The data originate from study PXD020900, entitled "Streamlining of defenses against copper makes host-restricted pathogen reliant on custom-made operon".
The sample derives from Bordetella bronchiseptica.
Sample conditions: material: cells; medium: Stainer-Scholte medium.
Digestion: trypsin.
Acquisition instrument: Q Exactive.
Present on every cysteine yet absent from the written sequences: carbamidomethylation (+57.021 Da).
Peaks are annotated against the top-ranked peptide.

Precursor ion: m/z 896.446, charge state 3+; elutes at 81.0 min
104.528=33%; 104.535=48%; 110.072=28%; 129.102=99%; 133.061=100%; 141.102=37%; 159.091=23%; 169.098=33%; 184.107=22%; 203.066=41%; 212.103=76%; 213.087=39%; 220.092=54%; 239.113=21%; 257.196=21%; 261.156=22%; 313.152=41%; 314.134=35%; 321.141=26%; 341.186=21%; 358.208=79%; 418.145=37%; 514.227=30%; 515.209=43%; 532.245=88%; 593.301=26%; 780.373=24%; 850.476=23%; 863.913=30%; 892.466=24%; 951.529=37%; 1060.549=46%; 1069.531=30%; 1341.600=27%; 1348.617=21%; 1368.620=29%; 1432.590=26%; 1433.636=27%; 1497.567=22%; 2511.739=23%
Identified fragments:
* 110.072 = immonium H
* 129.102 = b2 2+
* 133.061 = y1
* 141.102 = int. PA-CO
* 169.098 = int. PA
* 184.107 = int. PN-CO
* 203.066 = y2-NH3
* 212.103 = int. PN
* 213.087 = int. PD
* 220.092 = y2
* 239.113 = int. HT
* 257.196 = b2
* 313.152 = int. TPN
* 314.134 = int. DTP
* 321.141 = y3
* 514.227 = y5-H2O
* 515.209 = y5-NH3
* 532.245 = y5
* 593.301 = int. PGTVHT
* 850.476 = b9
* 951.529 = b10
* 1069.531 = b22-H2O 2+
Plausible peptides:
#1 KKPAPAAADTPDTPGTVHTPTTPNTSN (prob. 90%)
PTMs: none
Matched intensity: 63%
Bonds covered: 7 of 26
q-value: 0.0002
Protein: Transposase and inactivated derivatives (BB4839, A0A0H3M0H0)
Precursor neutral mass: 2686.316 Da